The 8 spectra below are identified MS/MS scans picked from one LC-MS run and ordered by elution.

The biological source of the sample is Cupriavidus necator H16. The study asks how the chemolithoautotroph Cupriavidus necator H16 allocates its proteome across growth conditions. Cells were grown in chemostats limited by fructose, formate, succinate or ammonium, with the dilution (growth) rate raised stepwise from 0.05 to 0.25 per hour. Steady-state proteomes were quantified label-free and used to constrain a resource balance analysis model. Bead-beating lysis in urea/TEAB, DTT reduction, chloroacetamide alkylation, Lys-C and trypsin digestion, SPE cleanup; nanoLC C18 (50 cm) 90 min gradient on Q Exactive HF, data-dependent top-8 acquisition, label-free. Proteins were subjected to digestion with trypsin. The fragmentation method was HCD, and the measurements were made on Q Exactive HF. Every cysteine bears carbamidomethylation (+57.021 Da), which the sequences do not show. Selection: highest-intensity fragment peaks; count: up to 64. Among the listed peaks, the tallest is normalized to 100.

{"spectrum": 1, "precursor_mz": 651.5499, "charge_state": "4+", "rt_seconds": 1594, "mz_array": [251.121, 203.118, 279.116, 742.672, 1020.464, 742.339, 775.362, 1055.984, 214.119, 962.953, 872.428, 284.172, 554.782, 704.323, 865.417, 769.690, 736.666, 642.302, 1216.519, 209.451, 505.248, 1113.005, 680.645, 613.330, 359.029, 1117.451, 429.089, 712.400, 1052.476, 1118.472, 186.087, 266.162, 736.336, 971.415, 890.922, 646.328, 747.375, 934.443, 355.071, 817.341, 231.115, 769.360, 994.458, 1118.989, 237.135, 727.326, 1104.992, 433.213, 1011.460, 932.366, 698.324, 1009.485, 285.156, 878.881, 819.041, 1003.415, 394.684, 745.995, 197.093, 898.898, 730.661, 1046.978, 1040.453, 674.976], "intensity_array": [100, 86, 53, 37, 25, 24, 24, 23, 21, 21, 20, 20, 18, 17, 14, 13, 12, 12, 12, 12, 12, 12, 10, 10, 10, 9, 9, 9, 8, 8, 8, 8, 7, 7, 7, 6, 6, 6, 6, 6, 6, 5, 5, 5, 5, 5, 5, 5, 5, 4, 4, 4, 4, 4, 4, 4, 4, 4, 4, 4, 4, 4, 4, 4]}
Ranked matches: {"FMVNADGSTGERNDVHCVSIEHK via the M+1 peak": 0.99}
Peak identities:
251.121 → a2
279.116 → b2
742.672 → y20+++ iso1
1020.464 → y18++
742.339 → y20+++
775.362 → y21+++
1055.984 → y19++
214.119 → int VN
962.953 → y17++
872.428 → y7
284.172 → y2
554.782 → y9++
704.323 → y19+++
642.302 → y17+++
505.248 → y8++
1113.005 → y20++
680.645 → y18+++
613.330 → y5
712.400 → y6
186.087 → int NA
266.162 → y2-H2O
890.922 → y15++
747.375 → y12++
934.443 → y16++
231.115 → int MV
237.135 → int VH
1011.460 → y18-H2O++
1009.485 → y8
285.156 → int VNA
819.041 → y22+++
730.661 → b20+++
1046.978 → y19-H2O++

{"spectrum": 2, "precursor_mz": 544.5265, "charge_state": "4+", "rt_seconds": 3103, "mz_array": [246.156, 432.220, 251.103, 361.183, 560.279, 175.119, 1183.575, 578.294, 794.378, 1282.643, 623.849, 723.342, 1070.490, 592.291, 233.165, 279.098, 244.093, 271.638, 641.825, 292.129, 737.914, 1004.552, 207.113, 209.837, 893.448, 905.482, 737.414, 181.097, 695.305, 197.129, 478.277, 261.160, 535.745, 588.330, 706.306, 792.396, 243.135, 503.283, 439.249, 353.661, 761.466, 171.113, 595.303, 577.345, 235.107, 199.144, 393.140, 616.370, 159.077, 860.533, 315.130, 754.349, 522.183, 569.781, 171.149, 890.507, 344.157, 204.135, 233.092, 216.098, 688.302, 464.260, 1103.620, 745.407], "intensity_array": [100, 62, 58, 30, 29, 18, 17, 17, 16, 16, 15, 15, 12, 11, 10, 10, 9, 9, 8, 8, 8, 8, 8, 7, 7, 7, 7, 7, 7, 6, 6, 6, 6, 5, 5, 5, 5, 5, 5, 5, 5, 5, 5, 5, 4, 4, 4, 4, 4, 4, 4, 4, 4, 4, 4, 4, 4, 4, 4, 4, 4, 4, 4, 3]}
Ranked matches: {"DYNEALVHQIVVAYQAN(deam)AR": 0.99}
Peak identities:
246.156 → y2
432.220 → y4
251.103 → a2
361.183 → y3
560.279 → y5
175.119 → y1
1183.575 → b10
794.378 → y7
1282.643 → b11
723.342 → y6
1070.490 → b9
592.291 → b10++
279.098 → b2
244.093 → int NE
641.825 → b11++
292.129 → int YQ
207.113 → int AY-CO
893.448 → y8
181.097 → y3++
478.277 → int LVHQ
535.745 → b9++
706.306 → b6
353.661 → y6-NH3++
171.113 → int VA
235.107 → int AY
199.144 → int VV
393.140 → b3
315.130 → int NEA
522.183 → b4
171.149 → int VV-CO
344.157 → y3-NH3
216.098 → int NE-CO

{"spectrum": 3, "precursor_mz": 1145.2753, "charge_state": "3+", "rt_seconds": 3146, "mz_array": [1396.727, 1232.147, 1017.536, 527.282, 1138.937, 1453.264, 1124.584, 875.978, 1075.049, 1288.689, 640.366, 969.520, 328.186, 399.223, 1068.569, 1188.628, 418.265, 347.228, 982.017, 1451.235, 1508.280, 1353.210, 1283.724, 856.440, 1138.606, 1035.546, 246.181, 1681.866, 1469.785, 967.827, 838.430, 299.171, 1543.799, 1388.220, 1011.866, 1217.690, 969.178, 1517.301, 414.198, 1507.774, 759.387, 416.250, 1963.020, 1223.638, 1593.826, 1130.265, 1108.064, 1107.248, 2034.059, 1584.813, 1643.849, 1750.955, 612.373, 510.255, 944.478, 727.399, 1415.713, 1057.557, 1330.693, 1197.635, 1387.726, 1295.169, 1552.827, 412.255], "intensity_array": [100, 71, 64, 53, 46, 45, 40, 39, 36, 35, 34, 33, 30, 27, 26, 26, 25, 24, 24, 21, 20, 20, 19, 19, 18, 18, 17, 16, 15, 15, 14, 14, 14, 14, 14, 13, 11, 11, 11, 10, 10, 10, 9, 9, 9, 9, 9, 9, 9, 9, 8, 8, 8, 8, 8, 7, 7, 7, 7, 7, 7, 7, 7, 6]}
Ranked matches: {"LDVAQISEISKVDAPDTFERPIYAGNAIATVK via the M+2 peak": 0.99}
Peak identities:
1396.727 → y26++
1232.147 → y23++
1017.536 → y19++
527.282 → b5
1138.937 → parent-NH3+++
1453.264 → y27++
1124.584 → y21++
875.978 → y16++
1075.049 → y20++
1288.689 → y24++
640.366 → b6
969.520 → b9
328.186 → b3
399.223 → b4
1068.569 → y30+++
1188.628 → y22++
418.265 → y4
347.228 → y3
982.017 → y18++
1451.235 → b27++
1508.280 → y28-H2O++
1353.210 → y25++
1283.724 → b12
856.440 → b8
1138.606 → parent-H2O+++
1035.546 → y29+++
246.181 → y2
1681.866 → b16
1469.785 → b14
838.430 → b8-H2O
299.171 → int VAQ
1543.799 → y29-H2O++
1388.220 → y26-NH3++
1217.690 → y12
1517.301 → y28++
414.198 → int DVAQ
1507.774 → b28++
1963.020 → y18
1223.638 → y23-NH3++
1593.826 → b30++
1108.064 → b20++
2034.059 → y19
1584.813 → b30-H2O++
1750.955 → y16
612.373 → a6
510.255 → b5-NH3
727.399 → b7
1415.713 → b26++
1387.726 → y26-H2O++
1552.827 → y29++
412.255 → int VAQI

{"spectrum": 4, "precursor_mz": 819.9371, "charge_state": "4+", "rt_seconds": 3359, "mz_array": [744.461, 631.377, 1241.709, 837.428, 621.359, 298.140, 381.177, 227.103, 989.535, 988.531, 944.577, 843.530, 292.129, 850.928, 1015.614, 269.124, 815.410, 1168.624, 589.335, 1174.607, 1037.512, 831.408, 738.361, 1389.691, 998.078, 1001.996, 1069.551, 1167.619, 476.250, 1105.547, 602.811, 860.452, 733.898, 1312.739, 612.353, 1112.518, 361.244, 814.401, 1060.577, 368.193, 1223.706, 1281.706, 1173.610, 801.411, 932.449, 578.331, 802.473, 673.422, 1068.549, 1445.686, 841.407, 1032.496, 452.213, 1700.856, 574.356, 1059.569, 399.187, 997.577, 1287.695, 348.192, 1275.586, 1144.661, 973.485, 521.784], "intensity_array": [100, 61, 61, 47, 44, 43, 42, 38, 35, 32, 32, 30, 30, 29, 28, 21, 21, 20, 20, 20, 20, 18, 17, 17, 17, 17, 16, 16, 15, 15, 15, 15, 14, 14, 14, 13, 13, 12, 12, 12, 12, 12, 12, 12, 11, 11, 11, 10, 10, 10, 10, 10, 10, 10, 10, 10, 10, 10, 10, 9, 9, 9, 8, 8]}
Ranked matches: {"ALYQLGDVKPNIDSDAYVAPEATVIGNVTLK via the M+2 peak": 0.99}
Peak identities:
744.461 → y7
631.377 → y6
1241.709 → y12
621.359 → y12++
298.140 → int APE
227.103 → int PE
944.577 → y9
843.530 → y8
292.129 → int YQ
850.928 → b16++
1015.614 → y10
815.410 → b15++
589.335 → b5
476.250 → b4
860.452 → b8
612.353 → y12-H2O++
361.244 → y3
1223.706 → y12-H2O
1700.856 → b16
574.356 → y5
399.187 → int PEAT
348.192 → b3
1144.661 → y11
973.485 → b18-NH3++

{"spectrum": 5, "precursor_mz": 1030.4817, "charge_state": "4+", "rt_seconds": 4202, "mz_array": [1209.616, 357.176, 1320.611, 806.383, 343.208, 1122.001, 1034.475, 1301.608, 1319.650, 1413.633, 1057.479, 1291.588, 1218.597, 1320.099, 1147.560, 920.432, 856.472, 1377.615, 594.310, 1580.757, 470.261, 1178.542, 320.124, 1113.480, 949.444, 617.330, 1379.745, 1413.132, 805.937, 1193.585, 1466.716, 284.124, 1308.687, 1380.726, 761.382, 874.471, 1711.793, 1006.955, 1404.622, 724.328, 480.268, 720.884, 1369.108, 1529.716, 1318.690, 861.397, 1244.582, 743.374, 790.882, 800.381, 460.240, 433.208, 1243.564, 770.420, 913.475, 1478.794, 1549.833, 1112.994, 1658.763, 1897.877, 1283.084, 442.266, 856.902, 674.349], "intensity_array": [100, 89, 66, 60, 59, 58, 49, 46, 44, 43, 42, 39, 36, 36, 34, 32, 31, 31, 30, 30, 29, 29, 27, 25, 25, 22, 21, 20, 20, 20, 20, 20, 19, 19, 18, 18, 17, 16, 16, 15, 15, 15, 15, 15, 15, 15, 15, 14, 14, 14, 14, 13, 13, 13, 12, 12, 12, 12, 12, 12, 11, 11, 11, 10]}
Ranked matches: {"VEQIFGSIGFDVADGPEIETDWMNFTALNNPDNHPAR via the M+2 peak": 0.99}
Peak identities:
357.176 → b3
1320.611 → y23++ iso1
806.383 → y7
343.208 → y3
1122.001 → y19++
1034.475 → y9
1319.650 → y12
1413.633 → y25++ iso1
1057.479 → y18++
1291.588 → y22++
1218.597 → y11
1320.099 → y23++
1147.560 → y10
920.432 → y8
1377.615 → y24++
594.310 → y5
1580.757 → y14
470.261 → b4
1178.542 → y20++
320.124 → int GFD
1113.480 → y19-NH3++
949.444 → y16++
617.330 → b5
1413.132 → y25++
1193.585 → b11
1466.716 → y13
284.124 → int GPE
761.382 → b7
874.471 → b8
1711.793 → y15
1006.955 → y17++
1404.622 → y25-NH3++
480.268 → y4
1369.108 → y24-NH3++
861.397 → y22+++
743.374 → b7-H2O
790.882 → y14++
433.208 → int IGFD
913.475 → b9-H2O
1112.994 → y19-H2O++
1897.877 → y16
1283.084 → y22-NH3++
442.266 → a4
674.349 → b6

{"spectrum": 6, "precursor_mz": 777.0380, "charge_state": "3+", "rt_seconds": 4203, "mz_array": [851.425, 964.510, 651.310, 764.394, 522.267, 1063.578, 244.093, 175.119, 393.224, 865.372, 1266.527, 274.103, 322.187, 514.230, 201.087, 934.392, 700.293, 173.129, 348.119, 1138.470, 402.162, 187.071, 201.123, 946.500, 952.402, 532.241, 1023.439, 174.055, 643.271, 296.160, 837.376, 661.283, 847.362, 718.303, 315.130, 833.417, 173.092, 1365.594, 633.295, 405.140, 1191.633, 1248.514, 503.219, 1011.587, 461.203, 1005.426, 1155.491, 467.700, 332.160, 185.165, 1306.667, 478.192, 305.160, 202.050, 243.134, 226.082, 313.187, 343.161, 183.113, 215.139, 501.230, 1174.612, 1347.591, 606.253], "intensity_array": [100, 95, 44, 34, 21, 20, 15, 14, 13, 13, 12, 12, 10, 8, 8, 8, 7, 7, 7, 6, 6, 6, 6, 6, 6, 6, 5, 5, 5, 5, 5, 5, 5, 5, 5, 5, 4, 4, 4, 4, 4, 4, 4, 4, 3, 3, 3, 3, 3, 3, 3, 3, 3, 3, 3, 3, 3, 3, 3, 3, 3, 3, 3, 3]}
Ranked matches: {"EALW(diox)EGFSADQVLSLEEAFR": 0.90}
Peak identities:
851.425 → y7
964.510 → y8
651.310 → y5
764.394 → y6
522.267 → y4
1063.578 → y9
244.093 → int DQ
175.119 → y1
393.224 → y3
865.372 → b7
1266.527 → b11
274.103 → int SAD
322.187 → y2
514.230 → b4-H2O
201.087 → b2
934.392 → b8-H2O
700.293 → b6-H2O
173.129 → int LS-CO
348.119 → int W(diox)E
1138.470 → b10
402.162 → int SADQ
187.071 → int EG
201.123 → int LS
946.500 → y8-H2O
952.402 → b8
532.241 → b4
1023.439 → b9
643.271 → b5-H2O
296.160 → b3-H2O
837.376 → a7
661.283 → b5
847.362 → b7-H2O
718.303 → b6
315.130 → int ADQ
833.417 → y7-H2O
173.092 → a2
1365.594 → b12
633.295 → y5-H2O
405.140 → int W(diox)EG
1191.633 → y10
1248.514 → b11-H2O
461.203 → int LW(diox)E
1005.426 → b9-H2O
332.160 → int LW(diox)
1306.667 → y11
305.160 → y2-NH3
243.134 → int LE
343.161 → int DQV
183.113 → int LS-H2O
215.139 → int LE-CO
1174.612 → y10-NH3
1347.591 → b12-H2O

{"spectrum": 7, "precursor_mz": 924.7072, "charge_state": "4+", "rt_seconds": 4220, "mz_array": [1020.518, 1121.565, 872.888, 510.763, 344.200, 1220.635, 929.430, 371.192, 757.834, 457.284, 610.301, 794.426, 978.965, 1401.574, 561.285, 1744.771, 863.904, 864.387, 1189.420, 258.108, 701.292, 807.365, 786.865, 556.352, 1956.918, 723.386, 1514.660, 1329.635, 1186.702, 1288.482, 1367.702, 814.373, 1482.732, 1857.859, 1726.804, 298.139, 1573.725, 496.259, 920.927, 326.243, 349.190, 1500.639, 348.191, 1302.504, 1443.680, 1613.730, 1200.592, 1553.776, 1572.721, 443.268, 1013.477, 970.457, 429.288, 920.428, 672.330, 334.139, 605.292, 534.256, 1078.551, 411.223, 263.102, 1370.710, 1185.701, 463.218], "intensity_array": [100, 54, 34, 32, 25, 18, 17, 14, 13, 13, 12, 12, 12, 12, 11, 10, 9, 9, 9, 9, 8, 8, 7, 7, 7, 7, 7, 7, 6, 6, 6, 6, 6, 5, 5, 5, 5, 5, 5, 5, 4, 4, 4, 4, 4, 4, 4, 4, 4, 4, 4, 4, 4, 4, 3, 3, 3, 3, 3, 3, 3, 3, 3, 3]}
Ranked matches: {"MVILVDEEDRENEGDLVLAADFVTPEAINFMAK via the M+2 peak": 0.99}
Peak identities:
1020.518 → y9
1121.565 → y10
872.888 → b15++
510.763 → y9++
344.200 → b3
1220.635 → y11
929.430 → b16++
371.192 → int LAAD
457.284 → b4
610.301 → y5
794.426 → y7
978.965 → b17++
561.285 → y10++
1744.771 → b15
258.108 → int AAD
786.865 → b13++
556.352 → b5
1956.918 → b17
723.386 → y6
1329.635 → b11
1367.702 → y12
1482.732 → y13
1857.859 → b16
298.139 → int PEA
1573.725 → b13 iso1
496.259 → y4
920.927 → b16-H2O++ iso1
326.243 → int VIL
349.190 → y3
348.191 → int FVT
1443.680 → b12
1200.592 → b10
1553.776 → y14
1572.721 → b13
970.457 → b17-NH3++
429.288 → a4
920.428 → b16-H2O++
334.139 → int ADF
411.223 → int PEAI
263.102 → int DF
463.218 → int DFVT

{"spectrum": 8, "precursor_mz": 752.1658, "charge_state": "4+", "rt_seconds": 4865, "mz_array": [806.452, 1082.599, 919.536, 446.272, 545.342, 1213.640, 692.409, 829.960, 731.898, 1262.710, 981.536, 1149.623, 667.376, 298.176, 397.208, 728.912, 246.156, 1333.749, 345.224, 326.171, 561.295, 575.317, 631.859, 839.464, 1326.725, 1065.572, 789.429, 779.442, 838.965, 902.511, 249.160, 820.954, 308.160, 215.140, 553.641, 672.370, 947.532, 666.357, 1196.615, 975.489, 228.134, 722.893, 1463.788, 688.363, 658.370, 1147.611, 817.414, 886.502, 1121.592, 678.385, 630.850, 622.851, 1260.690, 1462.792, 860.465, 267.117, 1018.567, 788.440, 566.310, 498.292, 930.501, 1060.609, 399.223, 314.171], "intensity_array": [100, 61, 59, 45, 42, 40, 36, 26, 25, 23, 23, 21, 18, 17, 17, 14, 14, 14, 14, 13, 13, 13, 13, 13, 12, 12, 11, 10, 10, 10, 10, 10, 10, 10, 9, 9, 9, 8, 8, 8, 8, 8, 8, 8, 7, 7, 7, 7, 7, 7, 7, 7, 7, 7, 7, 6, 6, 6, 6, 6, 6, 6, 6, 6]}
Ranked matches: {"TTITVQSHLPALAELTLMYLNFVTVAR via the M+3 peak": 0.99}
Peak identities:
806.452 → y7
1082.599 → y9
919.536 → y8
446.272 → y4
545.342 → y5
1213.640 → y10
692.409 → y6
829.960 → b16-H2O++
731.898 → b14++
1262.710 → b12
981.536 → b9
1149.623 → b11
667.376 → b13++
298.176 → b3-H2O
246.156 → y2
1333.749 → b13
345.224 → y3
575.317 → b11++
631.859 → b12++
839.464 → b16++ iso1
1326.725 → y11
1065.572 → y9-NH3
789.429 → y7-NH3
779.442 → b15-H2O++
838.965 → b16++
902.511 → y8-NH3
215.140 → int TI
1196.615 → y10-NH3
228.134 → int VQ
722.893 → b14-H2O++
1463.788 → b14 iso1
658.370 → b13-H2O++
1147.611 → b21-NH3++
886.502 → b17-H2O++
622.851 → b12-H2O++
1462.792 → b14
788.440 → b15++
566.310 → b11-H2O++
498.292 → b5-H2O
399.223 → b4-H2O
314.171 → int LAE